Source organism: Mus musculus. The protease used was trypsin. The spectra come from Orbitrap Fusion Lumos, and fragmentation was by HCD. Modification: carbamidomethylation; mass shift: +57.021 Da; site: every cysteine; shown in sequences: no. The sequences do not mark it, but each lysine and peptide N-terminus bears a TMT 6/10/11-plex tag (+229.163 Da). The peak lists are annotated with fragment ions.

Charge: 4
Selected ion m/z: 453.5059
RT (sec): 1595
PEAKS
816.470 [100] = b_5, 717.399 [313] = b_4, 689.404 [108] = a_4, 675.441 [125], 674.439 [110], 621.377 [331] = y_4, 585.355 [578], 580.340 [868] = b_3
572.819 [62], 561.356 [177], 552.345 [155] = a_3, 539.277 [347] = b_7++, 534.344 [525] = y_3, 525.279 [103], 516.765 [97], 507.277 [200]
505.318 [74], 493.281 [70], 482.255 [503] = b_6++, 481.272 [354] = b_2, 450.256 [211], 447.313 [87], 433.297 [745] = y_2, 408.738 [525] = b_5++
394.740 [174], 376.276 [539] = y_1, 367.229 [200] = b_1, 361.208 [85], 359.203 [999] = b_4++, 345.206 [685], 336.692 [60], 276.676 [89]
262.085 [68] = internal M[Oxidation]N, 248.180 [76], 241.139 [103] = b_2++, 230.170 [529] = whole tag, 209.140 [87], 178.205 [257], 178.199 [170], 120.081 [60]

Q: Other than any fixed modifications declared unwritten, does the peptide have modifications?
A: Reportable modification: yes; oxidation on M6.

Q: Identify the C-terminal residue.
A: Residue: lysine (K).

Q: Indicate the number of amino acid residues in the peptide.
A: A total of 12 residues.

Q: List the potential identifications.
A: HNVHVM[Oxidation]NISTGK
P(correct): 99%
Alternative assignments: none found

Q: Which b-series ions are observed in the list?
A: b1, b2, b3, b4, b5, b6 and b7.

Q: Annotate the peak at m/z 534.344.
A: Assignment for m/z 534.344: y_3, i.e. the last 3 residues (TGK), charge 1+.

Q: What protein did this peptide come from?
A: WD repeat-containing protein 13 (Wdr13, Q91V09), residues 283 to 294.